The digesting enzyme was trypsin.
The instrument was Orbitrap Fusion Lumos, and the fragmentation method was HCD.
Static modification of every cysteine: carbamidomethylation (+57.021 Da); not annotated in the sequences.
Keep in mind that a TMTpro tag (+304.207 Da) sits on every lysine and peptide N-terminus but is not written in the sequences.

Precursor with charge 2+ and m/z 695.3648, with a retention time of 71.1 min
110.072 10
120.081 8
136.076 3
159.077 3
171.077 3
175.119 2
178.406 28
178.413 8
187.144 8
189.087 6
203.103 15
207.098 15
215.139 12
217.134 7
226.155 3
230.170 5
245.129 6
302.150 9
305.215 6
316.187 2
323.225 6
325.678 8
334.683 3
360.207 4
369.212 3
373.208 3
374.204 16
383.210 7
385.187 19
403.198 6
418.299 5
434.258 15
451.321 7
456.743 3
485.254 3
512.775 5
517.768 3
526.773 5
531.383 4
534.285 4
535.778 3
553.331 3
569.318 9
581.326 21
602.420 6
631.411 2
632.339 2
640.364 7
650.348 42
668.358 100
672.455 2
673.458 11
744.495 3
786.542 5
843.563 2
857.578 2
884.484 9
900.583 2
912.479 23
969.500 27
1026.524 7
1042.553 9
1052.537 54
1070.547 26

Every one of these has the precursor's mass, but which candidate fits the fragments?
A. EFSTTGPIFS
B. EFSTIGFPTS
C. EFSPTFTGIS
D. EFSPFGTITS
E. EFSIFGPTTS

The peptide is EFSPFGTITS (D). b and y ions with a match: 3 for A, 4 for B, 3 for C, 7 for D and 4 for E.

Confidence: 99%
Assigned peaks: 120.081 -> immonium F; 159.077 -> internal-GT; 187.144 -> internal-TI-CO; 189.087 -> y2-H2O; 207.098 -> y2; 215.139 -> internal-TI; 217.134 -> internal-PF-CO; 245.129 -> internal-PF; 302.150 -> internal-PFG; 305.215 -> whole tag; 316.187 -> internal-TIT; 373.208 -> internal-GTIT; 403.198 -> internal-PFGT; 434.258 -> b1; 553.331 -> a2; 581.326 -> b2; 640.364 -> a3; 650.348 -> b3-H2O; 668.358 -> b3; 884.484 -> a5; 912.479 -> b5; 969.500 -> b6; 1042.553 -> a7; 1052.537 -> b7-H2O; 1070.547 -> b7